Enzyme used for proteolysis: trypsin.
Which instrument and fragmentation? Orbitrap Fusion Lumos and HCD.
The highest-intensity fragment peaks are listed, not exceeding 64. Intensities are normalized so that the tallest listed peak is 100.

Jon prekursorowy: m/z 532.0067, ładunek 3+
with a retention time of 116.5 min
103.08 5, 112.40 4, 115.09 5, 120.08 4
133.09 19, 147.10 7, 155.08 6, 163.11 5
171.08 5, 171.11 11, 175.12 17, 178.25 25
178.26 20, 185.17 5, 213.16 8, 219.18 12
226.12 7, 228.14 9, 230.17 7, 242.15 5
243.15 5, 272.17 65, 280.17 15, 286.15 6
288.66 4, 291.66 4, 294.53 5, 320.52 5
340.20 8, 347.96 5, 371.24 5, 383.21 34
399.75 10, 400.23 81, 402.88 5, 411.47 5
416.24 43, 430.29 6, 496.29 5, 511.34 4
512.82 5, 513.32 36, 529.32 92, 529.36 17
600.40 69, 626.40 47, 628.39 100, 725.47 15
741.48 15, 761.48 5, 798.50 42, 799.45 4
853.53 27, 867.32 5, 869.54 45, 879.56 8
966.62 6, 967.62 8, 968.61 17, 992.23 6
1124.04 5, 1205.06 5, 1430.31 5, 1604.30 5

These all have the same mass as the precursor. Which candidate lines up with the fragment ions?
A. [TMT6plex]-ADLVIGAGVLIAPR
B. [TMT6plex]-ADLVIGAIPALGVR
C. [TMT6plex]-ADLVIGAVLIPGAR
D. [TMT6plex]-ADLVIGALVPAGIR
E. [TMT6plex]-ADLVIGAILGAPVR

Select C ([TMT6plex]-ADLVIGAVLIPGAR). Matched ions (b and y): 11 for A, 10 for B, 14 for C, 11 for D and 11 for E.

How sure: high, 99%
Annotated peaks: 175.12 -> y1 | 400.23 -> y4 | 513.32 -> y5 | 626.40 -> y6 | 725.47 -> y7 | 853.53 -> y9 | 966.62 -> y10 | 416.24 -> b2 | 529.32 -> b3 | 628.39 -> b4 | 741.48 -> b5 | 798.50 -> b6 | 869.54 -> b7 | 968.61 -> b8 | 286.15 -> y3-NH3 | 383.21 -> y4-NH3 | 496.29 -> y5-NH3 | 600.40 -> a4 | 155.08 -> internal PG | 171.11 -> internal IG | 185.17 -> internal LV-CO | 213.16 -> internal LV | 226.12 -> internal PGA | 228.14 -> internal GAV | 242.15 -> internal IGA | 230.17 -> tag ion